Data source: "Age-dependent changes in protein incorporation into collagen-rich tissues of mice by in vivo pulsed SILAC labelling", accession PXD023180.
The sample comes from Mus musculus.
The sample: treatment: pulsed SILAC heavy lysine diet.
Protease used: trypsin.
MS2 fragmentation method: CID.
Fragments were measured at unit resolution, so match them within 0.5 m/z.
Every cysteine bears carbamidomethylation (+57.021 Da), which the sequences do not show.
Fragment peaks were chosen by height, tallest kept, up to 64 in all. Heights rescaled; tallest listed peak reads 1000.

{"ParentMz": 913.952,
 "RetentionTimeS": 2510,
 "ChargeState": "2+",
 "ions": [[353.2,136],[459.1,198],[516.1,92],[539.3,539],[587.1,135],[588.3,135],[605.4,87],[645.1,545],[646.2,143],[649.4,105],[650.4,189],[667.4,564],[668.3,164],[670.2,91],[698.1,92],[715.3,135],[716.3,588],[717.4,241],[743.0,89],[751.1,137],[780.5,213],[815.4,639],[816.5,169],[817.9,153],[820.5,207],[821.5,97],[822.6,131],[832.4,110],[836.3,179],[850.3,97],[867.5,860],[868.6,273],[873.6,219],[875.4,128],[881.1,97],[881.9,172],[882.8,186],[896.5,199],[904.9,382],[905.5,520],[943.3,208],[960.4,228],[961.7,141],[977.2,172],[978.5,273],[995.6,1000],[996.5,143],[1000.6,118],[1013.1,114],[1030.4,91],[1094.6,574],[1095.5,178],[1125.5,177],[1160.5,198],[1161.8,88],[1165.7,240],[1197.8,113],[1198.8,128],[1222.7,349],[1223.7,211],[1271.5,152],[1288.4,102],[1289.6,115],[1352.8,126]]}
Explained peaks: 995.6 [y9] | 867.5 [y8] | 815.4 [b8-NH3] | 716.3 [b7-NH3] | 1094.6 [y10] | 667.4 [y6] | 539.3 [y5] | 904.9 [p-H2O++] | 1222.7 [y12] | 868.6 [y8 M+1] | 978.5 [y9-NH3] | 717.4 [b7-NH3 M+1] | 1165.7 [y11] | 960.4 [b9] | 780.5 [y7] | 1223.7 [y12 M+1] | 943.3 [b9-NH3] | 459.1 [b4-NH3] | 1160.5 [b11] | 650.4 [y6-NH3] | 1095.5 [y10 M+1] | 816.5 [b8-NH3 M+1] | 668.3 [y6 M+1] | 1271.5 [b12-NH3] | 996.5 [y9 M+1] | 353.2 [y3] | 587.1 [b5-H2O] | 715.3 [b7-H2O] | 832.4 [b8] | 649.4 [y6-H2O] | 1030.4 [b10-NH3]
Match: QAEM(+15.99)EGAVQSIQGELSK(+6.02)
Certainty: 0.99
Elemental formula: C68[13C]6H125N21O30S | Explained intensity: 65% | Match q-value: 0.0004 | Protein match: Caveolae-associated protein 1 (Cavin1, O54724) | Residues: 81-97 | Precursor neutral mass: 1825.889 Da